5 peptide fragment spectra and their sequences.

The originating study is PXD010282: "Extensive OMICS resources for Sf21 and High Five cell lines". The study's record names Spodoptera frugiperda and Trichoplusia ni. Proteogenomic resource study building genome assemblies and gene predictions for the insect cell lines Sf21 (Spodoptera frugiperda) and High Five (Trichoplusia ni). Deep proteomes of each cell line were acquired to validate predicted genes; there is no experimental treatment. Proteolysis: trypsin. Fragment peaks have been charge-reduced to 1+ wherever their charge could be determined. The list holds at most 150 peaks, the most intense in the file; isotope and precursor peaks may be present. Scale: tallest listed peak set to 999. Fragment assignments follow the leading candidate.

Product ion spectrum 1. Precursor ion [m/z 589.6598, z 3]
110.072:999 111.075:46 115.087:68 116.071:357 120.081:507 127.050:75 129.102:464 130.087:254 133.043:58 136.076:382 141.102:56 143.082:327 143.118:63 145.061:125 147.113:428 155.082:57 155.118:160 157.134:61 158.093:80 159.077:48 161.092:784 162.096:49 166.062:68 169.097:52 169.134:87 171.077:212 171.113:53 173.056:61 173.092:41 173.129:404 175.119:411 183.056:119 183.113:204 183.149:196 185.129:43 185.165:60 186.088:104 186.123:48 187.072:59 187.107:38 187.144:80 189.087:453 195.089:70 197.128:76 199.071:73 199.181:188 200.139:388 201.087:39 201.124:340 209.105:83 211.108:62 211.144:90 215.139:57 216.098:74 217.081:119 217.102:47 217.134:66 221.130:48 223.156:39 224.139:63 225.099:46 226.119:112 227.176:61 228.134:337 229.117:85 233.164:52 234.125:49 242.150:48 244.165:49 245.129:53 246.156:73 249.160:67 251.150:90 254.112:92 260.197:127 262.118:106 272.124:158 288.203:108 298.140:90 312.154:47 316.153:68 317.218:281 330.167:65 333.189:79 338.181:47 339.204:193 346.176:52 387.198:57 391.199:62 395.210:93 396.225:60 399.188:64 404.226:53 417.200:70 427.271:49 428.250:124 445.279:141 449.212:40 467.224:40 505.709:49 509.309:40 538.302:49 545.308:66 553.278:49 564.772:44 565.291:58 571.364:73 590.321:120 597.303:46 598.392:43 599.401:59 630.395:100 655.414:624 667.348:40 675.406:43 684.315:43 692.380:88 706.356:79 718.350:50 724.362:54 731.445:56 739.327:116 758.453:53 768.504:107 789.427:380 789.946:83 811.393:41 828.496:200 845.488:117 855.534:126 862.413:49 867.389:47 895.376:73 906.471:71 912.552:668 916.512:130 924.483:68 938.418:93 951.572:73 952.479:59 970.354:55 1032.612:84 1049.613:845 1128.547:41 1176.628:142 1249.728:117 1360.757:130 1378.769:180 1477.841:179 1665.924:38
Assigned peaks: 147.113 (y1 +K) | 260.197 (y2 +L) | 317.218 (y3 +G) | 445.279 (y4 +Q) | 655.414 (y6 +PI) | 768.504 (y7 +L) | 855.534 (y8 +S) | 912.552 (y9 +G) | 1049.613 (y10 +H) | 1249.728 (y12 +SL) | 1378.769 (y13 +E) | 1477.841 (y14 +V) | 789.946 (y15^2 +T) | 1665.924 (y16 +S) | 189.087 (b2 +TS) | 129.102 (y1-H2O) | 130.087 (y1-NH3) | 428.250 (y4-NH3) | 1360.757 (y13-H2O) | 171.077 (b2-H2O) | 272.124 (b3-H2O) | 161.092 (a2) | 127.050 (internal GS-H2O) | 143.118 (internal GL-CO) | 145.061 (internal GS) | 158.093 (internal QG-CO) | 171.113 (internal GL) | 173.129 (internal TV-CO) | 183.113 (internal TV-H2O) | 183.149 (internal LP-CO) | 186.088 (internal QG) | 195.089 (internal HG) | 199.071 (internal ES-H2O) | 201.124 (internal TV) | 211.108 (internal VE-H2O) | 211.144 (internal LP) | 217.081 (internal ES) | 223.156 (internal LH-CO) | 229.117 (internal VE) | 242.150 (internal IQ) | 251.150 (internal LH) | 298.140 (internal VES-H2O) | 312.154 (internal TVE-H2O) | 316.153 (internal VES) | 330.167 (internal TVE) | 338.181 (internal SLH) | 339.204 (internal PIQ) | 396.225 (internal PIQG) | 417.200 (internal STVE) | 467.224 (internal ESLH) | 509.309 (internal PIQGL) | 110.072 (immonium H) | 111.075 (immonium H M+1) | 162.096 (a2 M+1)
Peptide matches:
1) TSTVESLHGSLPIQGLK (99%)
Theoretical neutral mass: 1765.9574 Da; Measured neutral mass: 1765.958 Da

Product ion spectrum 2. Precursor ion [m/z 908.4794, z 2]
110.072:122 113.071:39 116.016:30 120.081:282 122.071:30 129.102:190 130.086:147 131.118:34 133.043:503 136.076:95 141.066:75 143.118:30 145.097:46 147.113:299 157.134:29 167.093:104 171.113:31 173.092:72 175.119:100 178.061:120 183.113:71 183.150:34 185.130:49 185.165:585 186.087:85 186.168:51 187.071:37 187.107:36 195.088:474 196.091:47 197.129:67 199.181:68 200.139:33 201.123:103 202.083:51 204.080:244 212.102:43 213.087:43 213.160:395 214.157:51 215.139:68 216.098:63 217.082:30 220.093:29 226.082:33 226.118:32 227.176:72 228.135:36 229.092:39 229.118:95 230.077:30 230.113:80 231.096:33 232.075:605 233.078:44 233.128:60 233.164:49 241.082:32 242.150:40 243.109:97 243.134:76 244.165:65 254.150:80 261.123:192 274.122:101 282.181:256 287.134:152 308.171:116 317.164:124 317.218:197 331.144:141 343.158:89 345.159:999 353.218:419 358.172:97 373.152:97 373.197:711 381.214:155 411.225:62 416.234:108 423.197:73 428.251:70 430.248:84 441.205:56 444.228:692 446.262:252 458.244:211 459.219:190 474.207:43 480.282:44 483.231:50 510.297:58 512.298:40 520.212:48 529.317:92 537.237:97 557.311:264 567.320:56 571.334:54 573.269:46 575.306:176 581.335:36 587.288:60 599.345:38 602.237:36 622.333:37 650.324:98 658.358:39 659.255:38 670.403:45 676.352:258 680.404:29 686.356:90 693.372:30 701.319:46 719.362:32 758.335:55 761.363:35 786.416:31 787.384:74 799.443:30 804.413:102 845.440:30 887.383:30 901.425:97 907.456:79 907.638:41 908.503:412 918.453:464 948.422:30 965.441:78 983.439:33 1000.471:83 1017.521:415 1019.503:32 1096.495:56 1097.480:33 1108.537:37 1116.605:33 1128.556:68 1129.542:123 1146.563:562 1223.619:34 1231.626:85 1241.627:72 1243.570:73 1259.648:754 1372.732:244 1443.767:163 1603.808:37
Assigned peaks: 147.113 (y1 +K) | 317.218 (y3 +GI) | 446.262 (y4 +E) | 575.306 (y5 +E) | 676.352 (y6 +T) | 804.413 (y7 +Q) | 918.453 (y8 +N) | 1017.521 (y9 +V) | 1146.563 (y10 +E) | 1259.648 (y11 +L) | 1372.732 (y12 +I) | 1443.767 (y13 +A) | 1603.808 (y14 +C[Carbamidomethyl]) | 213.160 (b2 +VI) | 444.228 (b4 +C[Carbamidomethyl]A) | 557.311 (b5 +I) | 799.443 (b7 +LE) | 129.102 (y1-H2O) | 130.086 (y1-NH3) | 428.251 (y4-H2O) | 787.384 (y7-NH3) | 901.425 (y8-NH3) | 1128.556 (y10-H2O) | 1129.542 (y10-NH3) | 1241.627 (y11-H2O) | 185.165 (a2) | 416.234 (a4) | 529.317 (a5) | 143.118 (internal GI-CO) | 157.134 (internal AI-CO) | 171.113 (internal GI) | 185.130 (internal AI) | 187.071 (internal EG) | 199.181 (internal IL-CO) | 201.123 (internal EV-CO) | 204.080 (internal C[Carbamidomethyl]A-CO) | 212.102 (internal QT-H2O) | 213.087 (internal TE-H2O) | 215.139 (internal LE-CO) | 227.176 (internal IL) | 229.118 (internal EV) | 230.113 (internal QT) | 231.096 (internal TE) | 232.075 (internal C[Carbamidomethyl]A) | 243.109 (internal NQ) | 243.134 (internal LE) | 274.122 (internal IC[Carbamidomethyl]) | 345.159 (internal IC[Carbamidomethyl]A) | 458.244 (internal IC[Carbamidomethyl]AI) | 133.043 (immonium C(cam)) | 186.168 (a2 M+1) | 233.078 (internal C[Carbamidomethyl]A M+1)
Peptide matches:
1) VIC[Carbamidomethyl]AILEVNQTEEGIK (99%)
Theoretical neutral mass: 1814.9448 Da; Measured neutral mass: 1814.944 Da

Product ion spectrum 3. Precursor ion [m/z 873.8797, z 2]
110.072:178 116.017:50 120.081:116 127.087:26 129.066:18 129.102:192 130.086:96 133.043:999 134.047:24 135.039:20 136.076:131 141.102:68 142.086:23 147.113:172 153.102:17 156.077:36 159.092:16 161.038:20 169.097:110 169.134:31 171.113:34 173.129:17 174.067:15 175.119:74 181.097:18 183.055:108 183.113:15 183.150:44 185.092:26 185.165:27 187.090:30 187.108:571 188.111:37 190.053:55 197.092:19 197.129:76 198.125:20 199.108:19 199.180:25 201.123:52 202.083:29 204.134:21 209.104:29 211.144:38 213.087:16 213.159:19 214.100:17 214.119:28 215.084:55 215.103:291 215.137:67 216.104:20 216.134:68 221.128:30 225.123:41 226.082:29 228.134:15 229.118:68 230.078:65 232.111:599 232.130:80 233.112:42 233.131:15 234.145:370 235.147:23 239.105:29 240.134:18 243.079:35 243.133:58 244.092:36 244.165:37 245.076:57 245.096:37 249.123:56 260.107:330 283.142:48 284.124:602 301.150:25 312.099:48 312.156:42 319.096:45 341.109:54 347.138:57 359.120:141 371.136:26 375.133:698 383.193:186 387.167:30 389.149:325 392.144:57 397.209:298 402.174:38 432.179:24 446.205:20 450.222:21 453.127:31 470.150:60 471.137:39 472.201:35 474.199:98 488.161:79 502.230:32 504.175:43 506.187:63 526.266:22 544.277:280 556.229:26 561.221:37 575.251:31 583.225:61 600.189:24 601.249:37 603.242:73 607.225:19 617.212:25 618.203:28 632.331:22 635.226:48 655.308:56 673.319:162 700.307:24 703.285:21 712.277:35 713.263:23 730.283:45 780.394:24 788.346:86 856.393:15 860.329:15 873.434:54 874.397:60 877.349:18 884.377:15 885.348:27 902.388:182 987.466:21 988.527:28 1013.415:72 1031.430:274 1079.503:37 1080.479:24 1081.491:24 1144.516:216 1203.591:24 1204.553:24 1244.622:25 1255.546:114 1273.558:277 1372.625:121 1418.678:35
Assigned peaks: 147.113 (y1 +K) | 234.145 (y2 +S) | 397.209 (y3 +Y) | 544.277 (y4 +F) | 673.319 (y5 +E) | 788.346 (y6 +D) | 902.388 (y7 +N) | 1031.430 (y8 +E) | 1144.516 (y9 +I) | 1273.558 (y10 +E) | 1372.625 (y11 +V) | 215.103 (b2 +DV) | 375.133 (b3 +C[Carbamidomethyl]) | 474.199 (b4 +V) | 603.242 (b5 +E) | 129.102 (y1-H2O) | 130.086 (y1-NH3) | 216.134 (y2-H2O) | 526.266 (y4-H2O) | 655.308 (y5-H2O) | 884.377 (y7-H2O) | 1013.415 (y8-H2O) | 1255.546 (y10-H2O) | 197.092 (b2-H2O) | 187.108 (a2) | 347.138 (a3) | 446.205 (a4) | 575.251 (a5) | 201.123 (internal VE-CO) | 202.083 (internal ND-CO) | 215.137 (internal EI-CO) | 225.123 (internal EI-H2O) | 226.082 (internal EN-H2O) | 229.118 (internal VE) | 230.078 (internal ND) | 232.111 (internal VC[Carbamidomethyl]-CO) | 243.133 (internal EI) | 244.092 (internal EN) | 245.076 (internal DE) | 260.107 (internal VC[Carbamidomethyl]) | 341.109 (internal END-H2O) | 359.120 (internal END) | 371.136 (internal C[Carbamidomethyl]VE-H2O) | 389.149 (internal C[Carbamidomethyl]VE) | 392.144 (internal DEF) | 472.201 (internal IEND) | 488.161 (internal ENDE) | 502.230 (internal C[Carbamidomethyl]VEI) | 506.187 (internal NDEF) | 120.081 (immonium F) | 133.043 (immonium C(cam)) | 136.076 (immonium Y) | 134.047 (immonium C(cam) M+1) | 188.111 (a2 M+1) | 216.104 (b2 M+1) | 233.112 (internal VC[Carbamidomethyl]-CO M+1) | 235.147 (y2 M+1)
Peptide matches:
1) DVC[Carbamidomethyl]VEIENDEFYSK (99%)
Theoretical neutral mass: 1745.7454 Da; Measured neutral mass: 1745.745 Da

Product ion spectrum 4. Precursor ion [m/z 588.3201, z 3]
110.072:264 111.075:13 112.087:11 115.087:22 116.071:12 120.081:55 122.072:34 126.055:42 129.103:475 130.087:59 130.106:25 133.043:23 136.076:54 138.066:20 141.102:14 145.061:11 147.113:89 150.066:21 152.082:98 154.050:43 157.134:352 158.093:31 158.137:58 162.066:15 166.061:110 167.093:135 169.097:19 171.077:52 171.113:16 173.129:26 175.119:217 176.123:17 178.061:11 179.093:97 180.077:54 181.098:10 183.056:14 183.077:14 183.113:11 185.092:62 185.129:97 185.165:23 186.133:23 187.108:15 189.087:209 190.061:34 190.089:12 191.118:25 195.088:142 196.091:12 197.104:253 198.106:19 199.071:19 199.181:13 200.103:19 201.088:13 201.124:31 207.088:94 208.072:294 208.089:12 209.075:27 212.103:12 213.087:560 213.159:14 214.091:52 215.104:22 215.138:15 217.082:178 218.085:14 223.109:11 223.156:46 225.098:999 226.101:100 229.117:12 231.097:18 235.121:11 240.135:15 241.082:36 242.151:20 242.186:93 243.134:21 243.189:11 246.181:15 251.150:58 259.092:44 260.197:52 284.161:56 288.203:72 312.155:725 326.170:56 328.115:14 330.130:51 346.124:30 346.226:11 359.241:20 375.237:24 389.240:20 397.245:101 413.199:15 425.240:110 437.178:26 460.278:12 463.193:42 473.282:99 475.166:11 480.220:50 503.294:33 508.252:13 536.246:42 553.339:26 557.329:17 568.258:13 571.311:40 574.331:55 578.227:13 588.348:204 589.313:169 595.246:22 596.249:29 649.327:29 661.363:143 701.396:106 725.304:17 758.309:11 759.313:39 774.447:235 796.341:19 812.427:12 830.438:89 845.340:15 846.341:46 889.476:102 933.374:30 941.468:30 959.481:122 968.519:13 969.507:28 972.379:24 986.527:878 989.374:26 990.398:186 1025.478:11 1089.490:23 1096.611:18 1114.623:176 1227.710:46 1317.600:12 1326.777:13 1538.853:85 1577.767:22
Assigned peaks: 175.119 (y1 +R) | 288.203 (y2 +I) | 375.237 (y3 +S) | 503.294 (y4 +Q) | 574.331 (y5 +A) | 661.363 (y6 +S) | 774.447 (y7 +L) | 889.476 (y8 +D) | 986.527 (y9 +P) | 1114.623 (y10 +K) | 1227.710 (y11 +L) | 1326.777 (y12 +V) | 1538.853 (y14 +PD) | 225.098 (b2 +SH) | 437.178 (b4 +PD) | 536.246 (b5 +V) | 649.327 (b6 +L) | 158.093 (y1-NH3) | 968.519 (y9-H2O) | 969.507 (y9-NH3) | 1096.611 (y10-H2O) | 207.088 (b2-H2O) | 197.104 (a2) | 508.252 (a5) | 312.155 (internal PDV) | 326.170 (internal PDL) | 425.240 (internal PDVL) | 553.339 (internal PDVLK) | 110.072 (immonium H) | 112.087 (immonium R-NH3) | 111.075 (immonium H M+1) | 176.123 (y1 M+1) | 198.106 (a2 M+1) | 208.089 (b2-H2O M+1) | 226.101 (b2 M+1)
Peptide matches:
1) SHPDVLKPDLSAQSIR (99%)
Theoretical neutral mass: 1761.9373 Da; Measured neutral mass: 1761.938 Da

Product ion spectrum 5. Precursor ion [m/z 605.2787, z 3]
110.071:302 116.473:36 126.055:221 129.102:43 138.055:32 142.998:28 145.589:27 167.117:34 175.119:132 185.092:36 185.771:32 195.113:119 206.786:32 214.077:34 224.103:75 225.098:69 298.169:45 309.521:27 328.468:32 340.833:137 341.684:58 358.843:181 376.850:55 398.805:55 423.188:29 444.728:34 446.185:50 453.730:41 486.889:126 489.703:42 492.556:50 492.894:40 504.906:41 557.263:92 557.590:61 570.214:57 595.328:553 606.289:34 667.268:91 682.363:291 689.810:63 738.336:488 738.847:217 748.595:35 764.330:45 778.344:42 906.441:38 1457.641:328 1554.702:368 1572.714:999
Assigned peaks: 175.119 (y1 +R) | 595.328 (y5) | 298.169 (y5^2) | 682.363 (y6 +S) | 341.684 (y6^2) | 453.730 (y8^2 +SH) | 689.810 (y13^2) | 738.336 (y14^2 +P) | 1572.714 (y15 +P) | 557.263 (y16^3 +P) | 444.728 (y8-H2O^2) | 1457.641 (y14-H2O) | 1554.702 (y15-H2O) | 778.344 (y15-NH3^2) | 224.103 (b3-H2O) | 167.117 (internal PP-CO) | 185.092 (internal SP) | 195.113 (internal PP) | 225.098 (internal SH) | 570.214 (internal PGENGD) | 110.071 (immonium H)
Peptide matches:
1) GSPPPGENGDSHSPVHSR (90%)
Theoretical neutral mass: 1812.8139 Da; Measured neutral mass: 1812.814 Da